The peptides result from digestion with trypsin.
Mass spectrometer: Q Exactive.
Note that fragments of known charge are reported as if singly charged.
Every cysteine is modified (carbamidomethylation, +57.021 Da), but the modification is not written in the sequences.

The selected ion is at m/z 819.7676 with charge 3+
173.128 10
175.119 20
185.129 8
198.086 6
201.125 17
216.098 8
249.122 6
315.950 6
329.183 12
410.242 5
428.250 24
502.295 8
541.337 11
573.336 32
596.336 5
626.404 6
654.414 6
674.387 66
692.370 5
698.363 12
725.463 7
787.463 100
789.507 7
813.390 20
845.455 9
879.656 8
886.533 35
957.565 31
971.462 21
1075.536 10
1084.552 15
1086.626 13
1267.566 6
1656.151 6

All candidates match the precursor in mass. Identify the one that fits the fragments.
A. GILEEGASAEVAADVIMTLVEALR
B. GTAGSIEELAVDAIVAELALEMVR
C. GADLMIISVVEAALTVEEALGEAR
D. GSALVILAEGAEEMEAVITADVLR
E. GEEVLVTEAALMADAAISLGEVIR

Choose D, GSALVILAEGAEEMEAVITADVLR.

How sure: almost certain, 99%
Marked peaks:
  175.119 y1
  502.295 y4
  573.336 y5
  674.387 y6
  787.463 y7
  886.533 y8
  957.565 y9
  1086.626 y10
  216.098 b3
  329.183 b4
  428.250 b5
  541.337 b6
  654.414 b7
  725.463 b8
  198.086 b3-H2O
  410.242 b5-H2O
  185.129 AL internal